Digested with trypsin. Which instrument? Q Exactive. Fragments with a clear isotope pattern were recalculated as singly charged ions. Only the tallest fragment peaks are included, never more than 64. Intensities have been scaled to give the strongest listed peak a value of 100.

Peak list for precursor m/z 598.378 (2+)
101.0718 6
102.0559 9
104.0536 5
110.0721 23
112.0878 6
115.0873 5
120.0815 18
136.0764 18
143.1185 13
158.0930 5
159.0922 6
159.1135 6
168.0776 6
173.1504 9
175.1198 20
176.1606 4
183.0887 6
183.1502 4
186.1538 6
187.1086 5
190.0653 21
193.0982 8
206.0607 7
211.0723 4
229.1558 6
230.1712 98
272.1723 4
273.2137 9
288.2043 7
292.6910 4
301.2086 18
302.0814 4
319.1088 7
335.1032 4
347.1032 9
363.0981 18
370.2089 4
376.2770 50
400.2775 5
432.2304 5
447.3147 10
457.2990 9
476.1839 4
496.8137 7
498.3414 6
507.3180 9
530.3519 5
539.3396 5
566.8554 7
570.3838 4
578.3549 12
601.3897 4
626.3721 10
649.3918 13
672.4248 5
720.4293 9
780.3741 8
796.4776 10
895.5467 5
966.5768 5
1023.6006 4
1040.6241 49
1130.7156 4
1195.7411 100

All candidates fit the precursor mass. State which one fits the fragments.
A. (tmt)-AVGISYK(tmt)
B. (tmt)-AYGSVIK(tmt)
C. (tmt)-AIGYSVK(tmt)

Answer: A
Tally of matched b and y ions: 9 for A, 3 for B and 3 for C.

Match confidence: 0.99
Annotation:
ion	m/z
imm Y	136.0764
tag ion	230.1712
a1	273.2137
b1	301.2086
y1	376.2770
b2	400.2775
b3	457.2990
y2	539.3396
b4	570.3838
y3	626.3721
y5	796.4776
y6	895.5467
precursor	1195.7411